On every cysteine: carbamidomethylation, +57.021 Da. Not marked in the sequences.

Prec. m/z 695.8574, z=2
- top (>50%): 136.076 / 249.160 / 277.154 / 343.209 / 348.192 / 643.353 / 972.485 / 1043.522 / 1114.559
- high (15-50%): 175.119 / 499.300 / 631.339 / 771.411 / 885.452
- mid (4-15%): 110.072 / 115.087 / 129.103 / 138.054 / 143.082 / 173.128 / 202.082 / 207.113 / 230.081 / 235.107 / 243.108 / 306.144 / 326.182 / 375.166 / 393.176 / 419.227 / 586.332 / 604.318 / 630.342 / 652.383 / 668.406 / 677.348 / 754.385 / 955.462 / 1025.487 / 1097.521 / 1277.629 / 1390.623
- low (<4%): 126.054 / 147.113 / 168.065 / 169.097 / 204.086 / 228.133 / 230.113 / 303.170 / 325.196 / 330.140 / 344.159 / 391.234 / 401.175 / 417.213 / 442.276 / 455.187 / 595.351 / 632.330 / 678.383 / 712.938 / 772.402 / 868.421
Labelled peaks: 115.09 [int(AA-CO)], 136.08 [Imm-Y], 143.08 [int(AA)], 169.10 [int(PA)], 175.12 [y1], 202.08 [int(SN)], 207.11 [int(YA-CO)], 230.11 [int(AAS)], 235.11 [int(YA)], 243.11 [int(NQ)], 249.16 [a2], 277.15 [b2], 306.14 [int(YAA)], 325.20 [y3-H2O], 326.18 [y3-NH3], 330.14 [int(SNQ)], 343.21 [y3], 344.16 [int(AASN)], 348.19 [b3], 391.23 [a4], 393.18 [int(YAAS)], 401.18 [int(ASNQ)], 419.23 [b4], 442.28 [y4], 499.30 [y5], 586.33 [y6], 643.35 [y7], 754.39 [y8-NH3], 771.41 [y8], 868.42 [y9-NH3], 885.45 [y9], 955.46 [y10-NH3], 972.49 [y10], 1043.52 [y11], 1114.56 [y12], 1277.63 [y13]
First choice: IYAASNQGSGVPAR (prob. 99%)
Explained intensity: 85%
Bond coverage: 12 of 13
Measured neutral mass: 1389.700 Da
Cleavage: one end was not made by the enzyme
Order taken from the database: P12-A13

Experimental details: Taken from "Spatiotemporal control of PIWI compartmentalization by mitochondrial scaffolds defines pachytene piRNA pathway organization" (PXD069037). The sample material stems from Mus musculus. The protein sample was treated with trypsin for digestion. Instrument for these spectra: Q Exactive. The software merged each recognised isotope cluster into one peak at charge 1.